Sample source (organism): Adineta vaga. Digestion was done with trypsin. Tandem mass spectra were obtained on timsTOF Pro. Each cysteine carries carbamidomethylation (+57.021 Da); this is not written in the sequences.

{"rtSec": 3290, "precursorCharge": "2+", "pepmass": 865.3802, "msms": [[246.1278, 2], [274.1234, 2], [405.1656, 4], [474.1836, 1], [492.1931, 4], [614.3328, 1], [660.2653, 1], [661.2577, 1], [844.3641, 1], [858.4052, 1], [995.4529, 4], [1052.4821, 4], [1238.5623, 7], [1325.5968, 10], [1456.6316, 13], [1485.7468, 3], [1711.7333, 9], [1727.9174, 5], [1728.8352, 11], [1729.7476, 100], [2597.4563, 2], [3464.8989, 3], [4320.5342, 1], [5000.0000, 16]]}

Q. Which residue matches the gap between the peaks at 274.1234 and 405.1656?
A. The gap equals 131.0422 and corresponds to methionine (M), which has a residue mass of 131.0405.

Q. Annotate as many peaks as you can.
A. {"614.3328": "y4", "858.4052": "y6 +DE", "995.4529": "y7 +H", "1052.4821": "y8 +G", "1238.5623": "y9 +W", "1325.5968": "y10 +S", "1456.6316": "y11 +M", "274.1234": "b2 +CL", "405.1656": "b3 +M", "492.1931": "b4 +S", "474.1836": "b4-H2O", "660.2653": "b5-H2O", "246.1278": "a2", "1729.7476": "p"}

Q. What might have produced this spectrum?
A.
1) CLMSWGHDEYLYR | 0.99

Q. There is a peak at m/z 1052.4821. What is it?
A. m/z 1052.4821 is labelled y8, which refers to the last 8 residues (GHDEYLYR), charge 1+.

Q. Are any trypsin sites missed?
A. Count: 0.